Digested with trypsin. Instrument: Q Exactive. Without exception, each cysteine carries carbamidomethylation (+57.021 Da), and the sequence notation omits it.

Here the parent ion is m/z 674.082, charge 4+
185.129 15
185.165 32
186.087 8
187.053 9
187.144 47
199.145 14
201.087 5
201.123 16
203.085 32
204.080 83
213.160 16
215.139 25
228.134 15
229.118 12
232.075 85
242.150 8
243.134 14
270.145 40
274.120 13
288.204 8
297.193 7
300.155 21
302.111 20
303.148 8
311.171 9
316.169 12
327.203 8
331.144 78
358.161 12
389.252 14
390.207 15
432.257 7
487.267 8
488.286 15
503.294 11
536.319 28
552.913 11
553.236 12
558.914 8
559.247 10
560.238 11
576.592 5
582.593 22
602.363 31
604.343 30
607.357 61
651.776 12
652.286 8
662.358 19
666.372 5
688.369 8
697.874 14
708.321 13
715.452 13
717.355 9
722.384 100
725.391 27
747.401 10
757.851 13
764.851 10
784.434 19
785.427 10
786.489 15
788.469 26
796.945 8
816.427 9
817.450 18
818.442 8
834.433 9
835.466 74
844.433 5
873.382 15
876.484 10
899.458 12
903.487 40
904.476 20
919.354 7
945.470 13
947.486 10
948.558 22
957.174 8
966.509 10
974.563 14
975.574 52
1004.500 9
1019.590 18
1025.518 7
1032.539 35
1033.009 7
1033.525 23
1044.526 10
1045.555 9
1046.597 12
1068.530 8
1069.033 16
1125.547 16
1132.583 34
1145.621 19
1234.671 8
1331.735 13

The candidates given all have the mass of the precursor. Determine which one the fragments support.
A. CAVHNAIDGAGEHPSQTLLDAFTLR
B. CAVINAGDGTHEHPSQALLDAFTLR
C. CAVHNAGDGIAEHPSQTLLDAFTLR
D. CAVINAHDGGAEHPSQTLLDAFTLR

(B)
b and y ions matched to peaks: 11 for A, 20 for B, 11 for C and 14 for D.

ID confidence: 0.99
Assignments: 288.204 y2+ | 389.252 y3+ | 536.319 y4+ | 607.357 y5+ | 722.384 y6+ | 835.466 y7+ | 948.558 y8+ | 1019.590 y9+ | 1234.671 y11+ | 1331.735 y12+ | 666.372 y12++ | 1004.500 y18++ | 1033.009 y19++ | 1068.530 y20++ | 1125.547 y21++ | 232.075 b2+ | 331.144 b3+ | 558.914 b16+++ | 873.382 b17++ | 582.593 b17+++ | 817.450 y7-H2O+ | 818.442 y7-NH3+ | 204.080 a2+ | 303.148 a3+ | 300.155 internal-LDA | 327.203 internal-VIN | 559.247 b16+++ 13C | 1069.033 y20++ 13C
Apparently also in the isolation window: AMLEDIATLTGGR [z=2] - 203.085 b2+ | 316.169 b3+ | 390.207 y4+ | 503.294 y5+ | 560.238 b5+ | 604.343 y6+ | 788.469 y8+ | 903.487 y9+ | 1032.539 y10+ | 1145.621 y11+